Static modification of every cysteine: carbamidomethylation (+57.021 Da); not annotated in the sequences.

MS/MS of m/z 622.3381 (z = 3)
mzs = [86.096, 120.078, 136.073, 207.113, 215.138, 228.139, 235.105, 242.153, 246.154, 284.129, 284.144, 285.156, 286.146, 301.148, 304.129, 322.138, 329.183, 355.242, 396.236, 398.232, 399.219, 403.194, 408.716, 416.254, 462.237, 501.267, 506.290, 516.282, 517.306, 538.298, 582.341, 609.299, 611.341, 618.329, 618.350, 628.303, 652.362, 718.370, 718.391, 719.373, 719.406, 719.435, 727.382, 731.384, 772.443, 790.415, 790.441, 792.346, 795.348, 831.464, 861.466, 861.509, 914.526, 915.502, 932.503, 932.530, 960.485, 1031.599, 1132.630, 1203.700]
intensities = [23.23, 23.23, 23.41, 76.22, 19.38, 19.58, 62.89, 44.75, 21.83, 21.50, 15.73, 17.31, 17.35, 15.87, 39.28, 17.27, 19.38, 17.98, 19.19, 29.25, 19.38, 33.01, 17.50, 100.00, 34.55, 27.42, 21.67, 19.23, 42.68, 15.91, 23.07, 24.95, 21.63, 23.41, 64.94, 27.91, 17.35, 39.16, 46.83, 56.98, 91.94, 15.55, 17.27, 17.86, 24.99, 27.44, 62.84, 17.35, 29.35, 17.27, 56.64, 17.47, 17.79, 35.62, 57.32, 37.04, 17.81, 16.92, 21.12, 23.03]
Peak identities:
m/z 416.254: y4
m/z 517.306: y5
m/z 618.350: y6
m/z 719.406: y7
m/z 790.441: y8
m/z 861.466: y9
m/z 932.503: y10
m/z 1031.599: y11
m/z 516.282: y11++
m/z 1132.630: y12
m/z 772.443: y16++
m/z 235.105: b2
m/z 322.138: b3
m/z 399.219: y4-NH3
m/z 304.129: b3-H2O
m/z 403.194: b4-H2O
m/z 915.502: b9-H2O
m/z 207.113: a2
m/z 242.153: int LQ
m/z 86.096: immonium L/I
m/z 136.073: immonium Y
Likeliest peptide: AYSVLQATVAAATTTPTAK, almost certain, 99%
Modifications: none
Molecular formula: C82H137N21O28
Calculated monoisotopic mass: 1863.9942 Da
Mass error: -0.9 ppm
Cleavages seen: 11 of 18
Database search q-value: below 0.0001
From protein: Protein Smaug homolog 2 (SAMD4B, Q5PRF9)
Precursor neutral mass: 1863.992 Da

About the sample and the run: Organism of origin: Homo sapiens. Proteins were proteolysed with trypsin. MS instrument: TripleTOF 5600.